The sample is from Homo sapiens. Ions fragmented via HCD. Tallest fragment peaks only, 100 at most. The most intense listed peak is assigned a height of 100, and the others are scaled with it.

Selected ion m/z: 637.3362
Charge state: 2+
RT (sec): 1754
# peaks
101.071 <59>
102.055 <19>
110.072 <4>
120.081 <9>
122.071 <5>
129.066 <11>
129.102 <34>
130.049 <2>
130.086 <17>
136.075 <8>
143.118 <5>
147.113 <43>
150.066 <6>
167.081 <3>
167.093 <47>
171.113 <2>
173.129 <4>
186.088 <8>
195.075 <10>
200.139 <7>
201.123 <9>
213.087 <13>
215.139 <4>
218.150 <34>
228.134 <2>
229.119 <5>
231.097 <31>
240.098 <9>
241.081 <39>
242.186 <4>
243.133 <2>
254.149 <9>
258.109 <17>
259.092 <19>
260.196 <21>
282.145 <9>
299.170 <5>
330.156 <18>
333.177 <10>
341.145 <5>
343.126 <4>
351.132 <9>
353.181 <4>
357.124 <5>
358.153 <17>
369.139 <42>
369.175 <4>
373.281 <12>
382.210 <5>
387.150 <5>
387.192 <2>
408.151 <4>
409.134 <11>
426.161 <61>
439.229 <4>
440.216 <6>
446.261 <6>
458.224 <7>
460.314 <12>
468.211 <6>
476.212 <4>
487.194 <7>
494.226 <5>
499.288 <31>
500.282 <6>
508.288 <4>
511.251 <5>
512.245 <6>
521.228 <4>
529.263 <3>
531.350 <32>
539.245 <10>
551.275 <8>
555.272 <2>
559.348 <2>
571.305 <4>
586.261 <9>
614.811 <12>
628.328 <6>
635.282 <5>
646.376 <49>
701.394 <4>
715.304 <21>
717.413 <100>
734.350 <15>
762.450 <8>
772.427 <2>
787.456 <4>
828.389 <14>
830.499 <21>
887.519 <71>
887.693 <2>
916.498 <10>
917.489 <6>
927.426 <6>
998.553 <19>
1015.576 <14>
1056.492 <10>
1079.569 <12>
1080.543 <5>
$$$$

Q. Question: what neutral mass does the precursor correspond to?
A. 1272.658 Da, the result of (m/z minus 1.00728) times 2.

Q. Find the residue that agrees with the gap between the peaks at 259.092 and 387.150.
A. The two peaks differ by 128.058; this matches glutamine (Q), residue mass 128.059.

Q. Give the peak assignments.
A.
mz,ion
101.07,imm. Q
102.06,a1
129.10,y1-H2O
130.09,y1-NH3
143.12,int(GL-CO)
147.11,y1
171.11,int(GL)
173.13,int(SL-CO)
186.09,int(QG)
201.12,int(SL)
231.10,a2
240.10,int(EQ-H2O)
241.08,b2-H2O
242.19,y2-H2O
258.11,int(EQ)
259.09,b2
260.20,y2
299.17,int(QGL)
369.14,b3-H2O
373.28,y3
387.15,b3
426.16,b4-H2O
460.31,y4
499.29,y10-H2O++
508.29,y10++
531.35,y5
539.25,b5-H2O
628.33,precursor-H2O++
646.38,y6
717.41,y7
830.50,y8
887.52,y9
998.55,y10-NH3
1015.58,y10

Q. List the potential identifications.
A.
- EEQGLADASLLK | 0.99

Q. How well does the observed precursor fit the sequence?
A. The expected m/z is 637.3353, making the error +1.3 ppm.

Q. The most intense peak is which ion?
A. Assignment for m/z 717.413: y7, i.e. the last 7 residues (ADASLLK), charge 1+.